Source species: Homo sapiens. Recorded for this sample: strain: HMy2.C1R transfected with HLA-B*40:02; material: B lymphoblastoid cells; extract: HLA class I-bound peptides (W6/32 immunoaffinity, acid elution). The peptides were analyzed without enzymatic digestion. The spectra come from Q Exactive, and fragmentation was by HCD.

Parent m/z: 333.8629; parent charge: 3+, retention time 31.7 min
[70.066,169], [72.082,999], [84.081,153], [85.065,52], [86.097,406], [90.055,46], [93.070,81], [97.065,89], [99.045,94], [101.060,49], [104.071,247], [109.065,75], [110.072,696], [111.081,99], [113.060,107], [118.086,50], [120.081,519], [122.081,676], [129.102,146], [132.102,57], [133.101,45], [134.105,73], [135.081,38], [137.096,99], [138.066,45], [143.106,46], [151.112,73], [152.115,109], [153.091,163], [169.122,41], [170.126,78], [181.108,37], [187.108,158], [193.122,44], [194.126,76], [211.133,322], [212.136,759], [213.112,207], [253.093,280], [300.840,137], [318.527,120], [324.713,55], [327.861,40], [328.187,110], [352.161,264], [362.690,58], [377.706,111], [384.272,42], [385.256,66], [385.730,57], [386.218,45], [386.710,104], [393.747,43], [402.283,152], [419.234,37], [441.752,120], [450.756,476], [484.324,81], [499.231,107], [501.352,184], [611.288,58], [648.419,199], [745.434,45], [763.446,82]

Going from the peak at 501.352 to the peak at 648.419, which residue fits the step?
The distance between the peaks is 147.067, which fits the residue mass of phenylalanine (F), 147.068.

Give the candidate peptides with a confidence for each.
1. HDVFVRKV 99%

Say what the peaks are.
118.086	y1
402.283	y3
501.352	y4
648.419	y5
324.713	y5^2
253.093	b2
352.161	b3
499.231	b4
377.706	b6^2
441.752	b7^2
384.272	y3-18
385.256	y3-17
484.324	y4-17
327.861	parent-18^3
328.187	parent-17^3
72.082	V immonium
84.081	K-17 immonium
110.072	H immonium
120.081	F immonium

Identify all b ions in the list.
b2, b3, b4, b6 and b7.

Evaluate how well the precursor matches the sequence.
Calculated m/z 333.8627 implies an error of +0.7 ppm.